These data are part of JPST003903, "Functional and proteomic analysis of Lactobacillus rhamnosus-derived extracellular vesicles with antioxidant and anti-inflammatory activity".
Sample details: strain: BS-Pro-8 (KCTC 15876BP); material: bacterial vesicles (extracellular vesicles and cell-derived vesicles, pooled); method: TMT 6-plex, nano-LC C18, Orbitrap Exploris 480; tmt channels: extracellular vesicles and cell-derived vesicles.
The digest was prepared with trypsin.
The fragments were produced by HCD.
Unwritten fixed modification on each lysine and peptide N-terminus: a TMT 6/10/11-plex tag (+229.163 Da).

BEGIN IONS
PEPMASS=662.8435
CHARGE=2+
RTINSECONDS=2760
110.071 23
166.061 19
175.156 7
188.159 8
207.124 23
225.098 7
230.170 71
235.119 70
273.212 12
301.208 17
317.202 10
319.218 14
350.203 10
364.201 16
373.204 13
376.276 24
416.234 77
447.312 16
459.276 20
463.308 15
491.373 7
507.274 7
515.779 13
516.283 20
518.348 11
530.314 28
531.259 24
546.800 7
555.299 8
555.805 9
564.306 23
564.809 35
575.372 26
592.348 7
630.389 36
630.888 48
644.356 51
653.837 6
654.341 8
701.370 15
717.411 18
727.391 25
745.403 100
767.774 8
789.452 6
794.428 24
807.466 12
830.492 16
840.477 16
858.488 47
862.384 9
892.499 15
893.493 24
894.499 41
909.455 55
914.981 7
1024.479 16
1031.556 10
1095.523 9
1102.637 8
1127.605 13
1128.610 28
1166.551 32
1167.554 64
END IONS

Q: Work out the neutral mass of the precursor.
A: The neutral mass is 1323.672 Da, from (m/z − 1.00728) × 2.

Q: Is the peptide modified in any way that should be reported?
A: Yep: deamidation on N2.

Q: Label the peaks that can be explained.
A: cleaved tag (230.170); a1 (273.212); b1 (301.208); y1 (376.276); b2 (416.234); y2 (463.308); b3 (531.259); y3 (592.348); precursor-18^2 (653.837); precursor-18^2 iso1 (654.341); y5 (794.428); b6 (862.384); y6 (909.455); y7 (1024.479)

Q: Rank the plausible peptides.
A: AN(deam)DAMESK
Assignment confidence: high
Other contenders: none close

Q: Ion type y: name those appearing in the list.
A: y1, y2, y3, y5, y6 and y7.

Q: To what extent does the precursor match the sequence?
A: The deviation from the calculated m/z of 662.8446 is -1.6 ppm.

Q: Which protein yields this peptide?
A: 3-oxoacyl-[acyl-carrier-protein] synthase 2 (fabF, A0AAP8LVY8), residues 313 to 320; number of other genes with the same peptide: 1.

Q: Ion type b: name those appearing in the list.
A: b1, b2, b3 and b6.